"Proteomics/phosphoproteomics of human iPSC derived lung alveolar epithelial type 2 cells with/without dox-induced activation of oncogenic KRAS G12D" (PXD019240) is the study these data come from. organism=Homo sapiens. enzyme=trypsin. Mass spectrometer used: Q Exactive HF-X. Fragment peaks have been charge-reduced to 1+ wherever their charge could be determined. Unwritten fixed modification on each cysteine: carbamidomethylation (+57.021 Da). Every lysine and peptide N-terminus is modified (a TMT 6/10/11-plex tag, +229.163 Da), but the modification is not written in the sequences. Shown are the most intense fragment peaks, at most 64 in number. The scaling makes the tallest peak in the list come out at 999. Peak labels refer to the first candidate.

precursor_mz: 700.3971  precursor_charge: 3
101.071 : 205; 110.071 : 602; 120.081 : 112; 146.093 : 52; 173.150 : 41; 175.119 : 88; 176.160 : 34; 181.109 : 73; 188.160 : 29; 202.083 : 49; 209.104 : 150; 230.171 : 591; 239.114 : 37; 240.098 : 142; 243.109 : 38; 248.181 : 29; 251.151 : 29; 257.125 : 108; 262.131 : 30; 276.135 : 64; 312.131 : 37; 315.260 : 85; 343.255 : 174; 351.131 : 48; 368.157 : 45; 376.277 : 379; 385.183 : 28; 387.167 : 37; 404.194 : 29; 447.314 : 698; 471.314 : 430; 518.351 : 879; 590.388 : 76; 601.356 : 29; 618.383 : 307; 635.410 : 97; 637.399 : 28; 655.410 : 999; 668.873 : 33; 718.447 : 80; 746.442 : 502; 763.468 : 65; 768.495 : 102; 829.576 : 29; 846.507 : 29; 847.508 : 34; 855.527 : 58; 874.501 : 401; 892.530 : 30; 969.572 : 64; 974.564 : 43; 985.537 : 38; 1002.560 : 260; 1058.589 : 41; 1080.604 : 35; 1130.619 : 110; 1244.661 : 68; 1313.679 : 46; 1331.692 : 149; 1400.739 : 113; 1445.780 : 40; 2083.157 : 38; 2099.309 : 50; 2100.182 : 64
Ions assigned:
- 101.071: immonium Q
- 110.071: immonium H
- 120.081: immonium F
- 181.109: internal HA-CO
- 202.083: internal NS
- 209.104: internal HA
- 230.171: cleaved tag
- 243.109: internal QN
- 251.151: internal IH
- 257.125: internal QQ
- 276.135: internal QF
- 315.260: a1
- 343.255: b1
- 376.277: y1
- 385.183: internal QQQ
- 404.194: internal QFQ
- 447.314: y2
- 471.314: b2
- 518.351: y3
- 590.388: a3
- 601.356: b3-NH3
- 618.383: b3
- 637.399: y4-H2O
- 655.410: y4
- 718.447: a4
- 746.442: b4
- 768.495: y5
- 846.507: a5
- 855.527: y6
- 874.501: b5
- 969.572: y7
- 974.564: a6
- 985.537: b6-NH3
- 1002.560: b6
- 1080.604: y8-NH3
- 1130.619: b7
- 1244.661: b8
- 1313.679: b9-H2O
- 1331.692: b9
Possible sequences:
1) LQFQQQQNSIHAAK [very high, 99%]
Modifications: only the fixed ones | Precursor error: +0.3 ppm | Intensity explained: 86% | From protein: Zinc finger CCCH domain-containing protein 14 (ZC3H14, Q6PJT7) | Position in protein: 232-245 | Species: Homo sapiens | Residues the ladder does not order: none